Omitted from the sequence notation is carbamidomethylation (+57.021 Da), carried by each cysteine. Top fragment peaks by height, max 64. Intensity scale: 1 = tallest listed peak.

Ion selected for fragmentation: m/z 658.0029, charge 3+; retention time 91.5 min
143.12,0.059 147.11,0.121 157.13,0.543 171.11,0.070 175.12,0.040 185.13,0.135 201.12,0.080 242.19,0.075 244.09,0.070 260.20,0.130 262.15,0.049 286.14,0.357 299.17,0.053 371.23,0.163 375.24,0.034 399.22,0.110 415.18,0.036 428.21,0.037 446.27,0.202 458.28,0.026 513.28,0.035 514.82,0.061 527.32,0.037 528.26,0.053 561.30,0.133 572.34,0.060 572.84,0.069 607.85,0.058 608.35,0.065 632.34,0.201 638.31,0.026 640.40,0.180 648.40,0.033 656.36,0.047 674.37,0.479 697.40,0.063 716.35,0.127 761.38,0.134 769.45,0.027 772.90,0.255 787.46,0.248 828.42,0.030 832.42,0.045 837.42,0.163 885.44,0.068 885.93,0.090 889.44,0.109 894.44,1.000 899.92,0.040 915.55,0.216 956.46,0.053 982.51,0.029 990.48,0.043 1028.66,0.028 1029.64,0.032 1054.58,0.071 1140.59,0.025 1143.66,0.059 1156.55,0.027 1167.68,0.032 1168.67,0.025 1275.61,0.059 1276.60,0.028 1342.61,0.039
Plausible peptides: {"AINEIRPGMTGAEADAISR": "firm, 99%"}
Modified residues: none; Molecular formula: C81H138N26O29S; Theoretical neutral mass: 1970.9844 Da; Mass error: +1.3 ppm; Share of listed intensity explained: 55%; Cleavages seen: 15 of 18; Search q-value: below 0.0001; Measured neutral mass: 1970.987 Da
Fragment assignments:
143.12,0.059(none) 147.11,0.121(none) 157.13,0.543(a2) 171.11,0.070(none) 175.12,0.040(y1) 185.13,0.135(b2) 201.12,0.080(internal IS) 242.19,0.075(none) 244.09,0.070(internal NE) 260.20,0.130(none) 262.15,0.049(y2) 286.14,0.357(none) 299.17,0.053(b3) 371.23,0.163(none) 375.24,0.034(y3) 399.22,0.110(none) 415.18,0.036(none) 428.21,0.037(b4) 446.27,0.202(y4) 458.28,0.026(none) 513.28,0.035(internal NEIR) 514.82,0.061(none) 527.32,0.037(none) 528.26,0.053(none) 561.30,0.133(y5) 572.34,0.060(none) 572.84,0.069(none) 607.85,0.058(none) 608.35,0.065(none) 632.34,0.201(y6) 638.31,0.026(y13^2) 640.40,0.180(none) 648.40,0.033(none) 656.36,0.047(none) 674.37,0.479(none) 697.40,0.063(b6) 716.35,0.127(y14^2) 761.38,0.134(y7) 769.45,0.027(none) 772.90,0.255(y15^2) 787.46,0.248(none) 828.42,0.030(y16-18^2) 832.42,0.045(y8) 837.42,0.163(y16^2) 885.44,0.068(y17-18^2) 885.93,0.090(y17-17^2) 889.44,0.109(y9) 894.44,1.000(y17^2) 899.92,0.040(none) 915.55,0.216(none) 956.46,0.053(none) 982.51,0.029(b9) 990.48,0.043(y10) 1028.66,0.028(none) 1029.64,0.032(none) 1054.58,0.071(none) 1140.59,0.025(b11) 1143.66,0.059(none) 1156.55,0.027(none) 1167.68,0.032(none) 1168.67,0.025(none) 1275.61,0.059(y13) 1276.60,0.028(none) 1342.61,0.039(none)

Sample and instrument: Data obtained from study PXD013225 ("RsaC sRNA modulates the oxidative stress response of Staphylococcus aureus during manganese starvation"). Sample source (organism): Staphylococcus aureus. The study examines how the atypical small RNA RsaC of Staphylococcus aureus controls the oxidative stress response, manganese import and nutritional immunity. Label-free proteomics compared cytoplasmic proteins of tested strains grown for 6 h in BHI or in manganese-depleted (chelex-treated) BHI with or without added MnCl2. Experimental condition: material: cytoplasmic proteins; method: label-free nanoLC-MS/MS. The digestion used trypsin.